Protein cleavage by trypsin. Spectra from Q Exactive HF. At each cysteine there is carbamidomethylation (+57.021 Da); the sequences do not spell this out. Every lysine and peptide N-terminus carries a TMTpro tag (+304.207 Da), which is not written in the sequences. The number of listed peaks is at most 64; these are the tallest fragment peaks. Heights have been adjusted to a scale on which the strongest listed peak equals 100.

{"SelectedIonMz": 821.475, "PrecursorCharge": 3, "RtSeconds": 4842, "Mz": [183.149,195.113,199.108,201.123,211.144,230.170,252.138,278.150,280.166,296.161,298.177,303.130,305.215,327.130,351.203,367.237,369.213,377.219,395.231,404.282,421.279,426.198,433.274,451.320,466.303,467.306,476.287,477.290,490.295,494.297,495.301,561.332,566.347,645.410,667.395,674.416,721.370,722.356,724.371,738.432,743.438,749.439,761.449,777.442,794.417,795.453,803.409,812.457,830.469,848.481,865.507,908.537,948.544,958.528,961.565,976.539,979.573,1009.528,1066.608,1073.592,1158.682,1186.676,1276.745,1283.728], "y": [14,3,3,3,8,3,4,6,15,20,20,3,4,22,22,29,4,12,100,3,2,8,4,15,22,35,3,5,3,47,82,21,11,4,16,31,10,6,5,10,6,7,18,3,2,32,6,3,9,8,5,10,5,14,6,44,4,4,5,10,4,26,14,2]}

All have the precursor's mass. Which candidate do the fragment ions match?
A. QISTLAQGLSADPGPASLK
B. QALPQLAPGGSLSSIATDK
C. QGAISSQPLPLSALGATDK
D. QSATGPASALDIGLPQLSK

Answer: C
A count of matched b and y ions gives 2 for A, 5 for B, 19 for C and 2 for D.

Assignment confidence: very high, 99%
Matched peaks: 976.539 -> b7+, 795.453 -> y5+, 674.416 -> b4+, 1186.676 -> b9+, 561.332 -> b3+, 298.177 -> internal-PLS, 761.449 -> b5+, 667.395 -> y3+, 280.166 -> internal-PLS-H2O, 451.320 -> y1+, 1276.745 -> y10+, 958.528 -> b7-H2O+, 566.347 -> y2+, 1073.592 -> b8+, 908.537 -> y6+, 738.432 -> y4+, 830.469 -> b6-H2O+, 848.481 -> b6+, 961.565 -> y7-H2O+, 743.438 -> b5-H2O+, 948.544 -> a7+, 1066.608 -> y8+, 369.213 -> internal-PLSA, 1158.682 -> a9+, 979.573 -> y7+, 305.215 -> whole tag, 433.274 -> b1+, 777.442 -> y5-H2O+, 490.295 -> b2+, 303.130 -> internal-SSQ, 1283.728 -> b10+, 421.279 -> internal-PLPL